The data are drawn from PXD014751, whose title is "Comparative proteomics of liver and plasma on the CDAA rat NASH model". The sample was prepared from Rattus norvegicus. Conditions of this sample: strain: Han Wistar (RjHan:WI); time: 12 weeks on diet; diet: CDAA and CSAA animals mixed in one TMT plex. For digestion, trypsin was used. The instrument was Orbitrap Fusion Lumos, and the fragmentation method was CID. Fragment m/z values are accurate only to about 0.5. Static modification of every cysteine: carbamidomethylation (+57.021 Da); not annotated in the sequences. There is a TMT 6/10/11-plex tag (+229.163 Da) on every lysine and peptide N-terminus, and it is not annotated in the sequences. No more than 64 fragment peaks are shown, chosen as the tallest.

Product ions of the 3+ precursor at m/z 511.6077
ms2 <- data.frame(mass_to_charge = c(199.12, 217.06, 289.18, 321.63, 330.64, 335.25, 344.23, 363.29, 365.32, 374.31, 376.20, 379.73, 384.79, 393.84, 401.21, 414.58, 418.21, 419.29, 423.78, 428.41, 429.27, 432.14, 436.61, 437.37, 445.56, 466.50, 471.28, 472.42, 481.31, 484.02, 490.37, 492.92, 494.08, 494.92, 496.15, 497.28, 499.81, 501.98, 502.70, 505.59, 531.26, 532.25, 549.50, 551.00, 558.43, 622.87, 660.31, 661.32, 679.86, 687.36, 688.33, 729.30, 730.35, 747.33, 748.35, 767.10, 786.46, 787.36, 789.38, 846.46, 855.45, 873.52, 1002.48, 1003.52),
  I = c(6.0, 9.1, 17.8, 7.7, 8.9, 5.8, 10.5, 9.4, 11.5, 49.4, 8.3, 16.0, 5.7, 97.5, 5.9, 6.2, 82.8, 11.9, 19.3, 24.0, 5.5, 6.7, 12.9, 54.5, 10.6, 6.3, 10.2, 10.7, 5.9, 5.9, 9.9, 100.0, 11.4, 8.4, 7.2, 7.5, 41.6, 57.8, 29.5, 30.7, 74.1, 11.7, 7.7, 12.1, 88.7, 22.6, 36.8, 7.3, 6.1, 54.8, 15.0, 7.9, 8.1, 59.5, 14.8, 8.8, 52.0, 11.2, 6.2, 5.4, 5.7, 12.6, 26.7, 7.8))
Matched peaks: 289.18 = y2; 418.21 = y3; 531.26 = y4; 660.31 = y5; 330.64 = y5(2+); 747.33 = y6; 374.31 = y6(2+); 846.46 = y7; 423.78 = y7(2+); 481.31 = y8(2+); 471.28 = b2; 687.36 = b4; 786.46 = b5; 393.84 = b5(2+); 873.52 = b6; 437.37 = b6(2+); 1002.48 = b7; 501.98 = b7(2+); 558.43 = b8(2+); 622.87 = b9(2+); 679.86 = b10(2+); 401.21 = y3-NH3; 321.63 = y5-H2O(2+); 729.30 = y6-H2O; 730.35 = y6-NH3; 365.32 = y6-H2O(2+); 472.42 = y8-H2O(2+); 384.79 = b5-H2O(2+); 855.45 = b6-H2O; 428.41 = b6-H2O(2+); 492.92 = b7-H2O(2+); 549.50 = b8-H2O(2+); 505.59 = precursor-H2O(3+); 419.29 = y3 13C; 532.25 = y4 13C; 661.32 = y5 13C; 688.33 = b4 13C; 748.35 = y6 13C; 787.36 = b5 13C; 1003.52 = b7 13C
Plausible peptides:
* LQTDVSELENR (prob. 99%)
Formula: C61[13C]4H110N17[15N]O24; Monoisotopic mass: 1531.8045 Da; Mass error: -2.1 ppm; Explained intensity: 81%; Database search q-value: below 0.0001; Taxon: Rattus norvegicus